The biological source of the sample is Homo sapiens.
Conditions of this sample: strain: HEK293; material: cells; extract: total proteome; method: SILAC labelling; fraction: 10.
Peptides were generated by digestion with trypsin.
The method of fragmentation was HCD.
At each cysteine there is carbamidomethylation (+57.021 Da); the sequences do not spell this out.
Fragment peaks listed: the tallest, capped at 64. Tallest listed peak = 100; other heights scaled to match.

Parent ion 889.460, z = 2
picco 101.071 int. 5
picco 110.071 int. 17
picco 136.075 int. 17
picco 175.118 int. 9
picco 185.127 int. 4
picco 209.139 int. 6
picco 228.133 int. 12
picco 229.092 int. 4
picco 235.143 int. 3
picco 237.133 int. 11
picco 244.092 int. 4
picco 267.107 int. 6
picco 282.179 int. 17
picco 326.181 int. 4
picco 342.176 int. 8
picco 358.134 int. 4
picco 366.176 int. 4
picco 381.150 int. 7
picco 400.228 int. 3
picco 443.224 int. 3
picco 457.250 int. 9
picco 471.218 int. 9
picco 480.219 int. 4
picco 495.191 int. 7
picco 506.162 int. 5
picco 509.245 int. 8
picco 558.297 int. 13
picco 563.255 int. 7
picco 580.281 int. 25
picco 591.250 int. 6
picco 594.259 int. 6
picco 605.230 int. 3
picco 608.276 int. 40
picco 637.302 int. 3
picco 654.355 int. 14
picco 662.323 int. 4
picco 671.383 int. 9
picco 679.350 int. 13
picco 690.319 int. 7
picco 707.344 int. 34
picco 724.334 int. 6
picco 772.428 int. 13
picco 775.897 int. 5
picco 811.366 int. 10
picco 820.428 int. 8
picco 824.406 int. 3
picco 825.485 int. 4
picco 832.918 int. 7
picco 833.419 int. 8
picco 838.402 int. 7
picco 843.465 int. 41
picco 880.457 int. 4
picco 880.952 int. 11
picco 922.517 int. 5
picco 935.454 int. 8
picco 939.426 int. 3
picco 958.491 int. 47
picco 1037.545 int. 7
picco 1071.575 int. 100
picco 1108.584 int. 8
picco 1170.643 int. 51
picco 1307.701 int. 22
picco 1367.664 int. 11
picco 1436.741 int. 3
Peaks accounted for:
y1+ 175.118
y4+ 400.228
y5+ 457.250
y6+ 558.297
y7+ 671.383
y8+ 772.428
y9+ 843.465
y10+ 958.491
y11+ 1071.575
y12+ 1170.643
y13+ 1307.701
y13++ 654.355
y14+ 1436.741
y15++ 775.897
y16++ 832.918
b2+ 228.133
b3+ 342.176
b4+ 471.218
b5+ 608.276
b6+ 707.344
b7+ 820.428
b8+ 935.454
y3-NH3+ 326.181
y16-NH3++ 824.406
b5-NH3+ 591.250
b6-NH3+ 690.319
a4+ 443.224
a5+ 580.281
a6+ 679.350
parent-H2O++ 880.457
parent-NH3++ 880.952
internal HV-CO 209.139
internal NN 229.092
internal HV 237.133
internal NE 244.092
internal EH 267.107
internal NNE 358.134
internal EHV 366.176
internal NEH 381.150
internal NEHV 480.219
internal NNEH 495.191
immonium H 110.071
y16++ isotope 833.419
Best match: INNEHVIDATLTGGPAR (almost certain)
Mods: none | Elemental formula: C75H124N24O26 | Source protein: Histone-lysine N-methyltransferase 2D (KMT2D, O14686) | Residues: 5455-5471 | Observed mass: 1776.905 Da